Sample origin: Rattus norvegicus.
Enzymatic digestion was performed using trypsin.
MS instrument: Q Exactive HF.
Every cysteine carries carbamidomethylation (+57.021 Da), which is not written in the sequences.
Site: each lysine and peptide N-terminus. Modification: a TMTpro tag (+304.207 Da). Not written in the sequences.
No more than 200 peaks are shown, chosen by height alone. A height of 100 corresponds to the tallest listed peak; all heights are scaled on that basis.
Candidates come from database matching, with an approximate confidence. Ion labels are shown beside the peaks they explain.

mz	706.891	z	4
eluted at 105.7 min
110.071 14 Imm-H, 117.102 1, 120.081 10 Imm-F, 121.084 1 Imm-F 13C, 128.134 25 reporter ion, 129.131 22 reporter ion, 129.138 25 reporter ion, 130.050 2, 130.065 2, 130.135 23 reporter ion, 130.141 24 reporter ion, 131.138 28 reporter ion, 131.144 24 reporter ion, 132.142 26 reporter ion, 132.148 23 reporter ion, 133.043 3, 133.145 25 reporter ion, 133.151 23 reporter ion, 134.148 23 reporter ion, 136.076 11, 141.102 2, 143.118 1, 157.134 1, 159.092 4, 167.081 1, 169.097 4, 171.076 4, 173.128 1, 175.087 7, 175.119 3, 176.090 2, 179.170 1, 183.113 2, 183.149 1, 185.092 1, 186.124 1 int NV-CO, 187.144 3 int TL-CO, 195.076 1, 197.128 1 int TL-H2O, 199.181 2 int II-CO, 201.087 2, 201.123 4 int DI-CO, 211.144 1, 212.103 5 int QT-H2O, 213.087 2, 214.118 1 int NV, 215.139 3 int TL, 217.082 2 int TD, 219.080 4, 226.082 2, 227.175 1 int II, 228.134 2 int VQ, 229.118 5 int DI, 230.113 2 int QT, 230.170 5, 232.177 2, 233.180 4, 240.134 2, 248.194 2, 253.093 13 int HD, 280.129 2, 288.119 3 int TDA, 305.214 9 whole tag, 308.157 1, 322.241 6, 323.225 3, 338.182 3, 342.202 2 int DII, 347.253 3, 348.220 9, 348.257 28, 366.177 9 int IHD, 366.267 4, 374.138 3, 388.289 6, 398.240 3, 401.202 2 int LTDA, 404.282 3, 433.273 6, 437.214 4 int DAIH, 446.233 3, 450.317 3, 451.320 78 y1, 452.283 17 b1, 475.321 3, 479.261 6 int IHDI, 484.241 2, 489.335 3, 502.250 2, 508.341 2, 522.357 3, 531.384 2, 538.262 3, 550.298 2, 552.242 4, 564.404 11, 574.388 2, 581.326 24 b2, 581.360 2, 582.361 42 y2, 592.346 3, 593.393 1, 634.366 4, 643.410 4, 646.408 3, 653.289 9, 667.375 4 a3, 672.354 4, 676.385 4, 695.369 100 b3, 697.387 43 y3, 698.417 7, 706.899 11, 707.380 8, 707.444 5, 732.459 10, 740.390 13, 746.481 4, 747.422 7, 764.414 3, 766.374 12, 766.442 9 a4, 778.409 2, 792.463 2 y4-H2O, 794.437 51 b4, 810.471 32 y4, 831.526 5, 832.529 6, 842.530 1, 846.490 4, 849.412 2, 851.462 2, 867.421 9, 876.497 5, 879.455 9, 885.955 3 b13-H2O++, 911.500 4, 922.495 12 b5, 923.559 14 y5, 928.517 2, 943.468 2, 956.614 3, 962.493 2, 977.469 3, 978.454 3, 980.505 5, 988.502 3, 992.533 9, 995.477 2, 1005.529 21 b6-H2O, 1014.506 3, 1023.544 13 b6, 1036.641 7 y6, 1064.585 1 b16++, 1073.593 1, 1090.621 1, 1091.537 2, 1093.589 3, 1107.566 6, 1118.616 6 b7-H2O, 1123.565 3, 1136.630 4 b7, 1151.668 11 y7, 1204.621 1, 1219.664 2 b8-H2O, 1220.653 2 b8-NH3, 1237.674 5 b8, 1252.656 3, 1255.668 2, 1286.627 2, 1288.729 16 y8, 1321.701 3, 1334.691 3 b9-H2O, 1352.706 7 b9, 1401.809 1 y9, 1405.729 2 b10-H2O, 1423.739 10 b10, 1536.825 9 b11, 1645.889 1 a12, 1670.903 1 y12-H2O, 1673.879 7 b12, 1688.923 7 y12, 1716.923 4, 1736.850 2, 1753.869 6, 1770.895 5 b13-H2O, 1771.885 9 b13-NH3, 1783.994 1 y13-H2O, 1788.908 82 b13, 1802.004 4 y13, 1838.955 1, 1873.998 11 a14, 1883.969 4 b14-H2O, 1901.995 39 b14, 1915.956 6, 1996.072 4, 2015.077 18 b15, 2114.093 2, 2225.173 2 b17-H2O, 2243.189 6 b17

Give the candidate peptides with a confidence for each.
FENVQTLTDAIHDIILDMK (confident, 99%)
Probable co-eluting peptide: VAVSAVYMDLEAFLQR (3+, m/z 706.05): 175.12: y1; 475.32: b2; 574.39: b3; 634.37: y5; 732.46: b5; 831.53: b6; 876.50: y7